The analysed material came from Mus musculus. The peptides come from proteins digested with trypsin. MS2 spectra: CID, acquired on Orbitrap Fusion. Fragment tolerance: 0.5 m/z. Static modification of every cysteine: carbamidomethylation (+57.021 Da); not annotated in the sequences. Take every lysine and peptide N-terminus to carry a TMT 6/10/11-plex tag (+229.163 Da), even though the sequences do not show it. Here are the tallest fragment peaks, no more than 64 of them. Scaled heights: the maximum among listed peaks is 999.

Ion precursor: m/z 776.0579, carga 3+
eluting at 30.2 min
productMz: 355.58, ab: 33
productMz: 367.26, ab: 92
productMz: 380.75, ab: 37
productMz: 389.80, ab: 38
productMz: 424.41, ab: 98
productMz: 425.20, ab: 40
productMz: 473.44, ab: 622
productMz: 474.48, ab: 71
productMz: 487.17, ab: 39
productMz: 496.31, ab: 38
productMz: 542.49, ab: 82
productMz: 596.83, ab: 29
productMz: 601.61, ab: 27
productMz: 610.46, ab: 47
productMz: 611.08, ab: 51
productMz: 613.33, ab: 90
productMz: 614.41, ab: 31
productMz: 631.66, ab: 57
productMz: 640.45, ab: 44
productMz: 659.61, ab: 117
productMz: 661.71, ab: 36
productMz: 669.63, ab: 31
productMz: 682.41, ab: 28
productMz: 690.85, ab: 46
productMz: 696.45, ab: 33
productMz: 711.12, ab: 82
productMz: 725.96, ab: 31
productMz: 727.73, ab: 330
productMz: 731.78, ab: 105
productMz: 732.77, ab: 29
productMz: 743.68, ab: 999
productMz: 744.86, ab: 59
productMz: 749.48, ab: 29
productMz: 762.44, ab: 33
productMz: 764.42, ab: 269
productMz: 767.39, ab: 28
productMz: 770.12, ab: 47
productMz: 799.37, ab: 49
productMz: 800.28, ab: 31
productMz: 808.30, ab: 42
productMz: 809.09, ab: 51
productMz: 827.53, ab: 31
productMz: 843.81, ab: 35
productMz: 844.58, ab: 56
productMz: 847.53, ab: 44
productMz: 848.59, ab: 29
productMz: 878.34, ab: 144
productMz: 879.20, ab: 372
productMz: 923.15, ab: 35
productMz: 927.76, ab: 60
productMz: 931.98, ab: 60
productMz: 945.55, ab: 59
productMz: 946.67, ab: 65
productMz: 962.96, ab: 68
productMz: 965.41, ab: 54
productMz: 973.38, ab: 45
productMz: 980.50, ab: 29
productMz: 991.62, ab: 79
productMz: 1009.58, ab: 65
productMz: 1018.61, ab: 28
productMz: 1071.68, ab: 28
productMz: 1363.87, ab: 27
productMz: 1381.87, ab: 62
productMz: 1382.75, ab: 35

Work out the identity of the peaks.
473.44 -> y2 | 640.45 -> y3 | 945.55 -> y6 | 659.61 -> y10++ | 980.50 -> y17++ | 367.26 -> b1 | 1009.58 -> b8 | 1381.87 -> b12 | 542.49 -> y3-H3PO4 | 424.41 -> y6-H3PO4++ | 610.46 -> y10-H3PO4++ | 991.62 -> b8-H2O | 878.34 -> b16-H3PO4++ | 743.68 -> p-H3PO4+++ | 474.48 -> y2 iso1 | 1382.75 -> b12 iso1

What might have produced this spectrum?
HPASAQSTPSSTPHAS[Phospho]PK (confidence 0.99)